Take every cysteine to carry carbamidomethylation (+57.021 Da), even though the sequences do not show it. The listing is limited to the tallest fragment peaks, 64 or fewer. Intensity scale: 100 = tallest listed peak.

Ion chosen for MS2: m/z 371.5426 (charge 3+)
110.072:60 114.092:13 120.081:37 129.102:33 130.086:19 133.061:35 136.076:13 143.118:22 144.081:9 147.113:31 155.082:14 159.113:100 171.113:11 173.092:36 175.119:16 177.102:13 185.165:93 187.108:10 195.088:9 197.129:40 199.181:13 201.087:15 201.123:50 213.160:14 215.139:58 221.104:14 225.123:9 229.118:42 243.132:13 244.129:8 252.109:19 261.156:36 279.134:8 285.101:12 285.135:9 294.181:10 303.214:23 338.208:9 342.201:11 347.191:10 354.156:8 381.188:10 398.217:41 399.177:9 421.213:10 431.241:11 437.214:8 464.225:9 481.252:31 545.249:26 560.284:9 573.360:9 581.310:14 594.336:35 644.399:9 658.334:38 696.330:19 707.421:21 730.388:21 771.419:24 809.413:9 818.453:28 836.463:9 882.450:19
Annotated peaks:
  147.113 y1
  261.156 y2
  398.217 y3
  545.249 y4
  658.334 y5
  771.419 y6
  213.160 b2
  342.201 b3
  129.102 y1-H2O
  130.086 y1-NH3
  244.129 y2-NH3
  381.188 y3-NH3
  481.252 y4-CH4SO
  594.336 y5-CH4SO
  707.421 y6-CH4SO
  836.463 y7-CH4SO
  882.450 y7-H2O
  185.165 a2
  110.072 Imm-H
Call: LVELLM[+15.9949]HNK
Est. probability: 99%
Mods: oxidation on M6
Theoretical neutral mass: 1111.6060 Da
Error: +0.0 ppm
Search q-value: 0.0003
Observed mass: 1111.606 Da
Residues the ladder does not order: L1-V2

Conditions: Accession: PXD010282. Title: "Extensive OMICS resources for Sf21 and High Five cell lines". Species in the dataset: Spodoptera frugiperda and Trichoplusia ni. Sample details: strain: Sf21; material: cells; extract: tryptic peptides, high pH reversed-phase prefractionated; method: MaxQuant Andromeda peak list, HCD FTMS. Proteins were cut into peptides with trypsin. Processing: isotope clusters collapsed and converted to charge 1; other peaks left as measured.